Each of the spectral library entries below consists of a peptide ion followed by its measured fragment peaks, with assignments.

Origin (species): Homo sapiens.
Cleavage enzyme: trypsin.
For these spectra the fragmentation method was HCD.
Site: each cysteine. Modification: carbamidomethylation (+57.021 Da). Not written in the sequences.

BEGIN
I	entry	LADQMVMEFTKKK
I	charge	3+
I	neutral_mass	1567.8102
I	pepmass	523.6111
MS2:
> 129.1022 706 y1-H2O
> 130.0867 142 y1-NH3
> 133.0603 175
> 135.5007 123
> 136.0755 200
> 147.1128 364 y1
> 155.0806 112
> 157.1335 729 a2
> 172.4178 149
> 173.0917 263
> 181.8274 126
> 185.1290 359 b2
> 199.1810 306
> 201.0883 165
> 231.1157 162
> 244.0932 848
> 256.0039 180
> 272.9714 180
> 282.1054 181
> 284.0091 287
> 294.9520 220
> 301.0603 1000
> 303.0573 233
> 346.7569 156
> 375.1319 216 int(DQM)
> 413.1099 168
> 419.0411 198
> 504.3468 292 y4
> 626.8314 278 y10-NH3++
> 627.3226 209
> 635.3359 237 y10++
> 685.4108 326
> 692.8501 760 y11++
> 728.3564 235 y12++
> 728.8707 282
> 733.3754 211
> 861.4351 237
> 911.5090 732 y7
> 1010.5724 284 y8
> 1141.6229 288 y9
> 1525.1470 231
END
Posterior probability: 0.99

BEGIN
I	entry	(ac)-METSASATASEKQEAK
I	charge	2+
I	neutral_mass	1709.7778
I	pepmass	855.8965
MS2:
> 102.0554 103 imm. E
> 126.0551 125
> 129.1025 135 y1-H2O
> 130.0867 71 y1-NH3
> 138.0550 304
> 144.0655 89
> 145.0499 76
> 146.0636 233 a1
> 147.1130 333 y1
> 150.1380 72
> 152.1641 59
> 157.0973 69
> 164.4059 61
> 171.0767 100 int(TS-H2O)
> 174.0584 571 b1
> 186.0763 77
> 189.0876 98 int(TS)
> 203.1029 79 int(ET-CO)
> 204.0869 315
> 206.2527 61
> 218.1503 290 y2
> 224.4006 143
> 226.1189 115
> 231.0981 286 int(ET)
> 242.1135 106
> 258.1086 274 int(QE)
> 276.1198 61
> 283.1852 89
> 303.1006 660 b2
> 329.1460 383 int(QEA)
> 347.1577 68 int(TSAS)
> 347.1940 265 y3
> 376.1555 82 a3
> 386.1384 243 b3-H2O
> 404.1490 433 b3
> 425.2159 73
> 455.1605 436
> 473.1697 666 b4-H2O
> 475.2519 145 y4
> 491.1805 114 b4
> 495.3744 67
> 528.1950 88
> 544.2087 861 b5-H2O
> 553.2616 103
> 561.1218 80
> 567.2575 529
> 571.3201 131
> 575.2914 88 y11++
> 595.2388 139
> 603.3458 134 y5
> 610.8098 153 y12++
> 629.5181 84
> 631.2402 76 b6-H2O
> 649.2529 281 b6
> 654.3246 325 y13++
> 662.3370 92
> 702.2785 288 b7-H2O
> 704.8502 610 y14++
> 726.3619 81
> 769.3710 394 y15++
> 771.1572 82
> 779.1810 85
> 791.3546 119
> 796.4288 140
> 803.8602 89
> 819.3160 142
> 819.4217 138 y7
> 827.4190 79
> 837.3451 618
> 846.8957 368 precursor-H2O++
> 864.3774 87
> 868.3704 75
> 873.3777 696
> 890.4602 468 y8
> 991.5054 834 y9
> 1036.4575 112
> 1037.4587 136
> 1062.5441 674 y10
> 1063.4055 70
> 1108.9880 93
> 1111.4664 74
> 1124.9852 92
> 1133.5192 98
> 1149.5730 1000 y11
> 1220.6217 609 y12
> 1307.6482 468 y13
> 1392.9994 85
> 1408.6844 139 y14
> 1493.6471 132 b14
END
Posterior probability: 0.99